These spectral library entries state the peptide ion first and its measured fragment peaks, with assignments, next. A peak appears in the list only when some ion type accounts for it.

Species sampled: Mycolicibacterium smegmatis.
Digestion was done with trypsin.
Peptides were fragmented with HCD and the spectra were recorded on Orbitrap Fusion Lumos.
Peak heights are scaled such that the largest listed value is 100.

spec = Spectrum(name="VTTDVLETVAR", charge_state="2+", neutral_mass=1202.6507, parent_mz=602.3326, ions=[(173.128, 48, "a(2)"), (175.118, 15, "y(1)"), (201.122, 46, "b(2)"), (217.080, 15, "internal TD"), (246.155, 10, "y(2)"), (284.159, 21, "b(3)-H2O"), (298.138, 9, "internal TDV-H2O"), (316.149, 16, "internal TDV"), (318.128, 15, "internal TTD"), (345.222, 8, "y(3)"), (389.202, 13, "a(4)"), (399.187, 9, "b(4)-H2O"), (417.196, 29, "b(4)"), (446.270, 47, "y(4)"), (493.266, 9, "y(9)-H2O++"), (575.312, 62, "y(5)"), (688.396, 100, "y(6)"), (787.463, 38, "y(7)"), (902.489, 31, "y(8)"), (1003.537, 63, "y(9)")])
Confidence in the match: secure, 99%

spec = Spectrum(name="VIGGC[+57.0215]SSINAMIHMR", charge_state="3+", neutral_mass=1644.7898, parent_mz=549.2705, ions=[(175.118, 18, "y(1)"), (185.164, 100, "a(2)"), (213.159, 16, "b(2)"), (275.080, 8, "internal GGC[+57.0215]"), (306.158, 15, "y(2)"), (443.217, 35, "y(3)"), (493.251, 14, "y(8)++"), (556.300, 19, "y(4)"), (580.285, 10, "y(10)++"), (687.343, 21, "y(5)"), (717.324, 49, "y(13)++"), (758.374, 16, "y(6)"), (872.420, 58, "y(7)"), (985.507, 16, "y(8)"), (1072.532, 17, "y(9)"), (1159.567, 15, "y(10)")])
Confidence in the match: secure, 99%

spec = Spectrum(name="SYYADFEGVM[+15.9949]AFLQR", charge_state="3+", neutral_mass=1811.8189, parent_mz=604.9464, ions=[(175.118, 12, "y(1)"), (207.112, 12, "internal YA-CO"), (223.107, 100, "a(2)"), (235.107, 18, "internal YA"), (251.102, 20, "b(2)"), (303.175, 12, "y(2)"), (350.133, 12, "internal YAD"), (359.204, 18, "y(6)-CH4SO++"), (391.201, 10, "y(6)++"), (416.261, 22, "y(3)"), (563.328, 26, "y(4)"), (634.365, 56, "y(5)"), (717.403, 23, "y(6)-CH4SO"), (781.398, 47, "y(6)"), (873.488, 13, "y(8)-CH4SO"), (937.489, 33, "y(8)")])
Confidence in the match: secure, 99%

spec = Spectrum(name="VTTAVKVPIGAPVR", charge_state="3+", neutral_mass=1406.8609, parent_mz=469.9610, ions=[(173.128, 26, "a(2)"), (201.122, 17, "b(2)"), (228.170, 11, "internal VK"), (256.128, 4, "internal TTA-H2O"), (272.160, 7, "internal TAV"), (274.139, 4, "internal TTA"), (284.159, 4, "b(3)-H2O"), (355.220, 16, "y(7)++"), (371.239, 16, "y(3)"), (398.274, 6, "internal AVKV"), (499.297, 58, "y(5)"), (553.852, 3, "y(11)++"), (604.377, 10, "y(12)++"), (612.380, 12, "y(6)"), (654.901, 6, "y(13)++"), (699.435, 6, "b(7)"), (709.433, 100, "y(7)"), (808.500, 21, "y(8)"), (936.595, 9, "y(9)")])
Confidence in the match: secure, 99%

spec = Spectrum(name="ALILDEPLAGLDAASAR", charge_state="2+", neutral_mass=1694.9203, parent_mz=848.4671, ions=[(157.133, 15, "a(2)"), (185.127, 36, "b(2)"), (229.117, 9, "internal LD"), (298.211, 46, "b(3)"), (475.261, 17, "y(5)"), (760.391, 44, "y(8)"), (831.429, 27, "y(9)"), (1041.564, 100, "y(11)"), (1170.605, 12, "y(12)"), (1285.632, 24, "y(13)"), (1398.705, 9, "y(14)"), (1399.711, 13, "y(14) isotope")])
Confidence in the match: secure, 99%